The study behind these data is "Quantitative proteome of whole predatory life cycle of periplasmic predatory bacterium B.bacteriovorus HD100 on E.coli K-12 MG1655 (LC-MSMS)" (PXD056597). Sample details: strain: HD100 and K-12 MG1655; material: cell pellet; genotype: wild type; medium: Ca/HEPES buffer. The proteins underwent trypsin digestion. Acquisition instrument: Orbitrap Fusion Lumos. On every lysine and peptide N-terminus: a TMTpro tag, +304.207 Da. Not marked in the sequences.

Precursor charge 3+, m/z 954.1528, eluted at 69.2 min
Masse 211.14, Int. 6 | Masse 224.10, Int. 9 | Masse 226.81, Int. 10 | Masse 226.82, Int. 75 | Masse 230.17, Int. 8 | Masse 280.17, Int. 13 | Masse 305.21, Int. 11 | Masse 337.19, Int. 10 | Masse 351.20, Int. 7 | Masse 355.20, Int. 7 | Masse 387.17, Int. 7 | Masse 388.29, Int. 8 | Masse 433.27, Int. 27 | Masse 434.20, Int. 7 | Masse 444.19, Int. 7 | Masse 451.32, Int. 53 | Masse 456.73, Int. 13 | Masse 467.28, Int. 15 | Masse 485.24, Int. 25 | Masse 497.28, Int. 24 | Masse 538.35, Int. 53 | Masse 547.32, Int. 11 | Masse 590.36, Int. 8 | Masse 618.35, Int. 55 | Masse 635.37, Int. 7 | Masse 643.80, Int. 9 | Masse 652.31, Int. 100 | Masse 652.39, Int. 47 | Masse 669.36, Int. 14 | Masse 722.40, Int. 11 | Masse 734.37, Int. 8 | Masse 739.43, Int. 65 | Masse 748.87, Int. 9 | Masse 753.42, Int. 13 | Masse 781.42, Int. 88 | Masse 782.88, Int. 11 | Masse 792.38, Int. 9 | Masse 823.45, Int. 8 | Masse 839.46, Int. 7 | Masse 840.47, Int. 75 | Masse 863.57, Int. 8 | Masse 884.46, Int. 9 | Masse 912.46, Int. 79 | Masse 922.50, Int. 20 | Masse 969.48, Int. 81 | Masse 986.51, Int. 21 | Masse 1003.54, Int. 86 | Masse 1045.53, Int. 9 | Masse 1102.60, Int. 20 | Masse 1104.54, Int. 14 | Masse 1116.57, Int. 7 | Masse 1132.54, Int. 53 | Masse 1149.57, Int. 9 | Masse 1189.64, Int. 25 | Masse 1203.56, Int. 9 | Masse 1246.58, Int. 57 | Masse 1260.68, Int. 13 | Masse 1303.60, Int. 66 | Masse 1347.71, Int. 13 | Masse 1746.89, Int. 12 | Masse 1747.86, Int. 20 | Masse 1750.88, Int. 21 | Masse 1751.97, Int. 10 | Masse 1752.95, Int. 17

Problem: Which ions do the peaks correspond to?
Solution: y1 = 451.32, y2 = 538.35, y3 = 652.39, y4 = 739.43, y5 = 840.47, y6 = 1003.54, y7 = 1102.60, y8 = 1189.64, y9 = 1260.68, y10 = 1347.71, b1 = 433.27, b3 = 547.32, b4 = 618.35, b5 = 781.42, b6 = 912.46, b7 = 969.48, b8 = 1132.54, b9 = 1246.58, b10 = 1303.60, y3-NH3 = 635.37, y4-NH3 = 722.40, y5-NH3 = 823.45, y6-NH3 = 986.51, a4 = 590.36, a5 = 753.42, a6 = 884.46, a8 = 1104.54, internal PL = 211.14, internal GPLS = 355.20, tag ion = 305.21

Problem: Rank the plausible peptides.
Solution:
1) QGGAYMGYNGPLSASVYTSNSK (confidence 99%)

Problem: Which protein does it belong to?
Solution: EF-hand domain-containing protein (Bd2723, Q6MJP7), residues 175 to 196.

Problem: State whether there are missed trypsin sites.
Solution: Missed sites: 0.